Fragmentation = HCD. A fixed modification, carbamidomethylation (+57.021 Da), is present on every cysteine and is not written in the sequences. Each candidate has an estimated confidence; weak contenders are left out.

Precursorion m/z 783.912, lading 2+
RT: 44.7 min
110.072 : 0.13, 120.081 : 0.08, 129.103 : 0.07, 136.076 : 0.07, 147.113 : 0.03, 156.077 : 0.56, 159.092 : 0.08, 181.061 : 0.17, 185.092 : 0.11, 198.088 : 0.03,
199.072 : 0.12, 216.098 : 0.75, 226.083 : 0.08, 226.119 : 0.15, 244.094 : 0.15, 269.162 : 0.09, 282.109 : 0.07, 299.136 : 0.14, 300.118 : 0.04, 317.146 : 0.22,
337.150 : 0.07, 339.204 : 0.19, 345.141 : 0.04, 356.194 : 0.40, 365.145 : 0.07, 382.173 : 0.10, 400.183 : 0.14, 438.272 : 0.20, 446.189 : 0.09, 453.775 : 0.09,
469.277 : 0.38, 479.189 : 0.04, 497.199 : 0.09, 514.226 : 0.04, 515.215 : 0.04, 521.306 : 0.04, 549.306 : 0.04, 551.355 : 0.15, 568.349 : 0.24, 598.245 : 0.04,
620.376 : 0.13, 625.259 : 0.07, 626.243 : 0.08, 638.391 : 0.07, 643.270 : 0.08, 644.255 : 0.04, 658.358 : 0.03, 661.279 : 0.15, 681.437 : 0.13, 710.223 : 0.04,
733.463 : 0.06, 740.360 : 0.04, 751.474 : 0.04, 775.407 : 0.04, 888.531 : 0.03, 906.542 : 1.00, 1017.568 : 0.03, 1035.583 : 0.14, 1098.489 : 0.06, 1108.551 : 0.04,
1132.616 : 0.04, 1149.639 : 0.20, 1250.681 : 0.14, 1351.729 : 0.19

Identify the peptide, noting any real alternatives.
SQTTNEPQLVISLH
ID confidence: firm, 99%

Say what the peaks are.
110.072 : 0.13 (immonium H), 120.081 : 0.08 (unknown), 129.103 : 0.07 (unknown), 136.076 : 0.07 (unknown), 147.113 : 0.03 (unknown), 156.077 : 0.56 (y1), 159.092 : 0.08 (unknown), 181.061 : 0.17 (unknown), 185.092 : 0.11 (unknown), 198.088 : 0.03 (b2-H2O),
199.072 : 0.12 (b2-NH3), 216.098 : 0.75 (b2), 226.083 : 0.08 (NE-H2O internal), 226.119 : 0.15 (PQ internal), 244.094 : 0.15 (NE internal), 269.162 : 0.09 (y2), 282.109 : 0.07 (unknown), 299.136 : 0.14 (b3-H2O), 300.118 : 0.04 (b3-NH3), 317.146 : 0.22 (b3),
337.150 : 0.07 (unknown), 339.204 : 0.19 (PQL internal), 345.141 : 0.04 (TNE internal), 356.194 : 0.40 (y3), 365.145 : 0.07 (unknown), 382.173 : 0.10 (unknown), 400.183 : 0.14 (b4-H2O), 438.272 : 0.20 (PQLV internal), 446.189 : 0.09 (TTNE internal), 453.775 : 0.09 (y8++),
469.277 : 0.38 (y4), 479.189 : 0.04 (unknown), 497.199 : 0.09 (unknown), 514.226 : 0.04 (b5-H2O), 515.215 : 0.04 (b5-NH3), 521.306 : 0.04 (unknown), 549.306 : 0.04 (unknown), 551.355 : 0.15 (PQLVI internal), 568.349 : 0.24 (y5), 598.245 : 0.04 (unknown),
620.376 : 0.13 (unknown), 625.259 : 0.07 (unknown), 626.243 : 0.08 (unknown), 638.391 : 0.07 (PQLVIS internal), 643.270 : 0.08 (b6-H2O), 644.255 : 0.04 (b6-NH3), 658.358 : 0.03 (unknown), 661.279 : 0.15 (b6), 681.437 : 0.13 (y6), 710.223 : 0.04 (unknown),
733.463 : 0.06 (unknown), 740.360 : 0.04 (unknown), 751.474 : 0.04 (unknown), 775.407 : 0.04 (prec-NH3++), 888.531 : 0.03 (y8-H2O), 906.542 : 1.00 (y8), 1017.568 : 0.03 (y9-H2O), 1035.583 : 0.14 (y9), 1098.489 : 0.06 (unknown), 1108.551 : 0.04 (unknown),
1132.616 : 0.04 (y10-NH3), 1149.639 : 0.20 (y10), 1250.681 : 0.14 (y11), 1351.729 : 0.19 (y12)

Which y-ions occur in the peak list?
y1, y2, y3, y4, y5, y6, y8, y9, y10, y11 and y12.

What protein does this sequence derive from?
Nuclear receptor coactivator 2 (NCOA2, Q15596), residues 358 to 371.